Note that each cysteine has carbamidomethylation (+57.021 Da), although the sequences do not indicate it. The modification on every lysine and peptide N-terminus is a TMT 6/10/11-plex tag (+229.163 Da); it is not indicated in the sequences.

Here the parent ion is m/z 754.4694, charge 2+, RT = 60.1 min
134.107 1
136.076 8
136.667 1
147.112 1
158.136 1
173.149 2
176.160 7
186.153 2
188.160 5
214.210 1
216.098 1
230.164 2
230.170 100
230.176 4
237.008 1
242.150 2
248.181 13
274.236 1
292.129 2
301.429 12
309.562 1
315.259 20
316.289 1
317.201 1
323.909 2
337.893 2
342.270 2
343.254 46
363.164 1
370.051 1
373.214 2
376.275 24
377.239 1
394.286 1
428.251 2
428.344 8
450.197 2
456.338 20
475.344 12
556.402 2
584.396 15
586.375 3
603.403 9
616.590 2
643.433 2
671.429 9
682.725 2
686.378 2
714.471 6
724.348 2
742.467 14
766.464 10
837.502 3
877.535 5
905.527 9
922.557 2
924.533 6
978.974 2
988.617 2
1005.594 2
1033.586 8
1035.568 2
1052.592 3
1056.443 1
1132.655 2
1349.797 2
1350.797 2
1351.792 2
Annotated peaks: 376.275 is y1 | 475.344 is y2 | 603.403 is y3 | 766.464 is y4 | 837.502 is y5 | 924.533 is y6 | 1052.592 is y7 | 343.254 is b1 | 456.338 is b2 | 584.396 is b3 | 671.429 is b4 | 742.467 is b5 | 905.527 is b6 | 1033.586 is b7 | 1132.655 is b8 | 586.375 is y3-NH3 | 1035.568 is y7-NH3 | 315.259 is a1 | 428.344 is a2 | 556.402 is a3 | 643.433 is a4 | 714.471 is a5 | 877.535 is a6 | 1005.594 is a7 | 216.098 is internal-QS | 242.150 is internal-IQ | 292.129 is internal-YQ | 363.164 is internal-AYQ | 450.197 is internal-QSAY | 136.076 is immonium Y | 230.170 is whole tag
Proposed sequence: LIQSAYQVK
Estimated probability: 99%
Modifications: only the fixed ones; Chemical formula: C64[13C]8H120N14[15N]2O18; Monoisotopic mass: 1506.9176 Da; Precursor error: +4.4 ppm; Cleavages seen: 8 of 8; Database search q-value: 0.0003; Source protein: Ecotropic viral integration site 5 protein (Evi5, P97366); Protein positions: 394-402; Protein's organism: Mus musculus

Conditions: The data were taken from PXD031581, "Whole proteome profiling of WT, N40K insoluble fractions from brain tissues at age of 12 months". Material from Mus musculus was analysed. The sample: run type: fraction series; material: hippocampus; time: 12 months of age; extract: RIPA-insoluble fraction (8 M urea, 2% SDS); tmt mix: wild type and N40K transgenic; fraction: 29. For digestion, trypsin was used. The peptide ions were fragmented by HCD; the mass spectrometer was Q Exactive HF.